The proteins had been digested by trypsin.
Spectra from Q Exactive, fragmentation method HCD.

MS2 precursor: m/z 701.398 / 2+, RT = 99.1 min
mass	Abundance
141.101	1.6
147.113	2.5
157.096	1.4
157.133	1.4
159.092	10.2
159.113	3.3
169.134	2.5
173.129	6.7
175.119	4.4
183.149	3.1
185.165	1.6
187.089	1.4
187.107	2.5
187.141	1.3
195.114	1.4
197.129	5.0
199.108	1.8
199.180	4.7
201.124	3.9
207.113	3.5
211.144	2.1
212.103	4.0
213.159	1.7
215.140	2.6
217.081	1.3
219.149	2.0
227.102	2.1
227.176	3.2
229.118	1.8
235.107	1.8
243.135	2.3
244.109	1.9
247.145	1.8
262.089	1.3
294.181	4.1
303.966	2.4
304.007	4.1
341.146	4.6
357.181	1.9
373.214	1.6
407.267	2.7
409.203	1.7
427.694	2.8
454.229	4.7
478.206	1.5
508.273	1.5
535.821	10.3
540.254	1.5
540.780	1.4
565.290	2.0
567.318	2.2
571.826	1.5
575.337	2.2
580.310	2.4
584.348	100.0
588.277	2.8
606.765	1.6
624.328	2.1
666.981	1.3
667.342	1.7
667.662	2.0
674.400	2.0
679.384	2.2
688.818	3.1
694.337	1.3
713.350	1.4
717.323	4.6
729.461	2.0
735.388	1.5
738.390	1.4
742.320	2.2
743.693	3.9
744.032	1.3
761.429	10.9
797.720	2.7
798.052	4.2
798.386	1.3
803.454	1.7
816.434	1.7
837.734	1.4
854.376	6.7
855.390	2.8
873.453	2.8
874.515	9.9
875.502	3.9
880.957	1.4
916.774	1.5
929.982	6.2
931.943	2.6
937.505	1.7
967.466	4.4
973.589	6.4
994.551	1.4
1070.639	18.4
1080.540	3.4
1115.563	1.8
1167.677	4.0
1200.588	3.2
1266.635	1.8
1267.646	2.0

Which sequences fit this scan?
  FSPPVISVTWLR	0.99

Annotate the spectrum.
immonium W: 159.092
SV-CO internal: 159.113
PV-CO internal: 169.134
IS-CO internal: 173.129
y1: 175.119
VI-CO internal: 185.165
SV internal: 187.107
PP internal: 195.114
PV internal: 197.129
IS internal: 201.124
a2: 207.113
VI internal: 213.159
b2: 235.107
PPV internal: 294.181
PPVI internal: 407.267
y9++: 535.821
y4: 575.337
y10++: 584.348
y5: 674.400
y6: 761.429
y7: 874.515
y8: 973.589
y9: 1070.639
y10: 1167.677

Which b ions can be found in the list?
b2.

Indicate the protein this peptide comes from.
Major histocompatibility complex, class II, DR alpha (BOLA-DRA, F6QPB9), residues 154 to 165; the same sequence is also encoded elsewhere (other genes: 1).